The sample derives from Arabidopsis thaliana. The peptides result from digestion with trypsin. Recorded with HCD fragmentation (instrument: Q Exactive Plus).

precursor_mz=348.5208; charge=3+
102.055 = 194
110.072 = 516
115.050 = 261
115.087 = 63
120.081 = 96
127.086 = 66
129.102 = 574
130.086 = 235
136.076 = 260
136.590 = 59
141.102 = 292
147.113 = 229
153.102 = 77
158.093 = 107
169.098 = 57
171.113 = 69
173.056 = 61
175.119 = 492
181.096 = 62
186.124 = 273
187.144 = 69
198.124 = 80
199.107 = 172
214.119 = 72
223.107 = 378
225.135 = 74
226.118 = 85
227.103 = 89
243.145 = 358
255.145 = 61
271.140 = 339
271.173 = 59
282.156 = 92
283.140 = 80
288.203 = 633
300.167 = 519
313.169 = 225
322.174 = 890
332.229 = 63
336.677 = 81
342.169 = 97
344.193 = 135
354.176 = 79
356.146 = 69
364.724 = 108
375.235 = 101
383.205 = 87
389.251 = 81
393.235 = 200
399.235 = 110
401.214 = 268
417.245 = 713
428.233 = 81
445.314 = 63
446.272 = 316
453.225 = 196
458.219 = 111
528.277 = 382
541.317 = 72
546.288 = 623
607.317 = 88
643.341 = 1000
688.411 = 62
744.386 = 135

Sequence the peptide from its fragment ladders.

The precursor, m/z 348.5208 with charge state 3+, has neutral mass 1042.541 Da.

Reading from the C-terminal end, the y series starts at water plus a proton (19.018):
y1 175.119: +156.101 = R
y2 288.203: +113.084 = L/I
y3 417.245: +129.042 = E
y4 546.288: +129.043 = E
y5 643.341: +97.053 = P
y6 744.386: +101.045 = T
What is left from the last y ion to MH+: 299.16 = a gap (could be L/I + W, in either order)

b ladder, read from the N-terminal end, beginning with a proton (1.007):
b2 300.167: +299.160 = a gap (could be L/I + W, in either order)
b3 401.214: +101.047 = T

What the steps support is (299.160 Da)TPEELR; they leave the rest open. Each L may be isoleucine.

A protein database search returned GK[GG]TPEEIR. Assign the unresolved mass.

GK[GG] weighs 299.159, for the gap of 299.160.
Total: 1042.541 Da calculated, 1042.541 Da from the precursor.

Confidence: 99%
Peak assignments:
102.055 → imm(E)
158.093 → y1-NH3
171.113 → int. TP-CO
175.119 → y1
181.096 → int. TP-H2O
199.107 → int. TP
227.103 → int. PE
271.173 → y2-NH3
282.156 → b2-H2O
283.140 → b2-NH3
288.203 → y2
300.167 → b2
313.169 → y5-H2O++
322.174 → y5++
344.193 → int. K[GG]T
356.146 → int. PEE
383.205 → b3-H2O
399.235 → y3-H2O
401.214 → b3
417.245 → y3
528.277 → y4-H2O
546.288 → y4
643.341 → y5
744.386 → y6